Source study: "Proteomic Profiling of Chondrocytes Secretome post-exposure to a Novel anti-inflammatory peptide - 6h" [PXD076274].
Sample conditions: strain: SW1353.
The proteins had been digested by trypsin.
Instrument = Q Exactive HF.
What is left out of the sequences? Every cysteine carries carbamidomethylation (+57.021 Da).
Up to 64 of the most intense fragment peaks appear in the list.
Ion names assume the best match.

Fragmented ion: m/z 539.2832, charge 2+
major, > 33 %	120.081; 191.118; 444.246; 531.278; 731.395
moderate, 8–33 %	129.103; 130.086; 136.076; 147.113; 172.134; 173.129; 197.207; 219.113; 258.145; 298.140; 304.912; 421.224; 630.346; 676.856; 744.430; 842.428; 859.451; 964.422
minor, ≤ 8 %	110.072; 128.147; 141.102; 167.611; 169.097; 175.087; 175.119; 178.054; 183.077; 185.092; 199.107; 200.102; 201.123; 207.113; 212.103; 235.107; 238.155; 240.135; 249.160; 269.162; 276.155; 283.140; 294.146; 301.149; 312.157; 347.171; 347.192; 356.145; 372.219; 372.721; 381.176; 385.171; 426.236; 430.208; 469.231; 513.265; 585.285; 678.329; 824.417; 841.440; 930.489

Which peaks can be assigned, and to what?
m/z 120.08: F immonium
m/z 129.10: y1-H2O
m/z 130.09: y1-NH3
m/z 141.10: int. PA-CO
m/z 147.11: y1
m/z 169.10: int. PA
m/z 173.13: int. TV-CO
m/z 185.09: int. SP
m/z 191.12: a2
m/z 200.10: int. AQ
m/z 201.12: int. TV
m/z 219.11: b2
m/z 258.15: y2-H2O
m/z 276.16: y2
m/z 283.14: int. AQT-H2O
m/z 298.14: int. PAE
m/z 301.15: int. AQT
m/z 347.17: b3
m/z 347.19: y3
m/z 385.17: int. SPAE
m/z 421.22: y8-H2O++
m/z 426.24: y4-H2O
m/z 430.21: b4-H2O
m/z 444.25: y4
m/z 513.27: y5-H2O
m/z 531.28: y5
m/z 630.35: y6
m/z 731.40: y7
m/z 841.44: y8-H2O
m/z 842.43: y8-NH3
m/z 859.45: y8
m/z 930.49: y9

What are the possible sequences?
FAQTVSPAEK (very high, 99%)

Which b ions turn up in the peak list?
b2 and b3.

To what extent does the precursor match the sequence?
The error is +1.5 ppm, given a calculated m/z of 539.2824.